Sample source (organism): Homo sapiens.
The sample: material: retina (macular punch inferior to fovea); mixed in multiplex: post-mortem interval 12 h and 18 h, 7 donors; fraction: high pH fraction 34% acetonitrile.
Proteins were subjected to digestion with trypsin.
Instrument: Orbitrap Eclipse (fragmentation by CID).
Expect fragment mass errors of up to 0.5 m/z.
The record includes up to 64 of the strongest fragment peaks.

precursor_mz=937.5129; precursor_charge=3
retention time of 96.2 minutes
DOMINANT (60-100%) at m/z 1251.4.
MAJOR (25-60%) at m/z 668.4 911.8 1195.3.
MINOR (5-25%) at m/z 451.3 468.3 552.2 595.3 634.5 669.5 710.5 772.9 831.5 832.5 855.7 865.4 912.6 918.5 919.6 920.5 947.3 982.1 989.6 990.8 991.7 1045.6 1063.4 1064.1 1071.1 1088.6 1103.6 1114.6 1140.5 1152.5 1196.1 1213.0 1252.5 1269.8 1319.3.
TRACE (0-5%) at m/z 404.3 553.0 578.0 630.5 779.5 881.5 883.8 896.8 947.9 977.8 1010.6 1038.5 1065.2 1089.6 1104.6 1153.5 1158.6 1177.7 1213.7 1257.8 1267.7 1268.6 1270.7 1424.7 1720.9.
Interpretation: (+304.21)-VLLGC(+57.02)GALSSTC(+57.02)GQLASYPLALVR
Posterior probability: 0.90
PTMs: a TMTpro tag on the N-terminus, carbamidomethylation on C5 and carbamidomethylation on C12; Elemental formula: C117[13C]7H209N31[15N]2O36S2; Calculated monoisotopic mass: 2809.5155 Da; Precursor error: +0.5 ppm; Share of listed intensity explained: 35%; Cleavages seen: 9 of 23; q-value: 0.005; Protein match: Mitochondrial adenyl nucleotide antiporter SLC25A24 (SLC25A24, Q6NUK1); Residues: 387-410; Taxon: Homo sapiens; Neutral mass: 2809.517 Da; Cleavage: one end was not made by the enzyme; Residues whose order the peaks leave open: G4-L8, S9-Q14, P19-A21, L22-R24
Annotated peaks: 404.3 is b1 | 552.2 is y10^2+ | 630.5 is b3 | 668.4 is y6 | 831.5 is y7 | 911.8 is b15^2+ | 918.5 is y8 | 947.3 is b16^2+ | 989.6 is y9 | 990.8 is b17^2+ | 1063.4 is b18-H2O^2+ | 1088.6 is b8 | 1089.6 is b8 13C | 1195.3 is y23-H2O^2+ | 1213.0 is b21^2+ | 1213.7 is y11-NH3